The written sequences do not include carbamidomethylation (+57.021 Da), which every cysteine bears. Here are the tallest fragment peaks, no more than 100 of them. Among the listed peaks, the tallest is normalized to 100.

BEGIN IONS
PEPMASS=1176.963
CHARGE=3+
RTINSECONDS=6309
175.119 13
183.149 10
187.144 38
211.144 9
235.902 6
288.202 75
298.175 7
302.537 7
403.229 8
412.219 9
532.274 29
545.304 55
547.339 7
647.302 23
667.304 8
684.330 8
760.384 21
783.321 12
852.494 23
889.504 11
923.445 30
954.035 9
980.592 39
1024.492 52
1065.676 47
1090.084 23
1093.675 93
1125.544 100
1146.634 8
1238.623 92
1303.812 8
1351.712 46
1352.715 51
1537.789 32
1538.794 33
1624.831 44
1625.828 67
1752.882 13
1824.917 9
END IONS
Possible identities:
1. TISSRPPLKIPISNSNAQSWLLTTYLDEDLR: 0.99
Modifications: none
Elemental formula: C157H254N42O50
Explained intensity: 91%
Backbone bonds with an ion: 19 of 30
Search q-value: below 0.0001
Protein: Plastid lipid-associated protein/fibrillin conserved domain-containing protein (KK1_017258, A0A151T6N6)
Residues: 258-288
Peaks accounted for:
- 175.119: y1+
- 183.149: internal-PL-CO
- 187.144: a2+
- 211.144: internal-PL
- 288.202: y2+
- 298.175: internal-PIS
- 403.229: y3+
- 412.219: internal-PISN
- 532.274: y4+
- 545.304: b5+
- 547.339: b10++
- 647.302: y5+
- 760.384: y6+
- 852.494: b8+
- 923.445: y7+
- 980.592: b9+
- 1024.492: y8+
- 1065.676: a10+
- 1093.675: b10+
- 1125.544: y9+
- 1238.623: y10+
- 1303.812: b12+
- 1351.712: y11+
- 1352.715: y11+ 13C
- 1537.789: y12+
- 1538.794: y12+ 13C
- 1624.831: y13+
- 1625.828: y13+ 13C
- 1752.882: y14+

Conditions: This sample is of Cajanus cajan origin. Conditions of this sample: material: leaf. Proteolytic enzyme: trypsin. Instrument of acquisition: Q Exactive HF.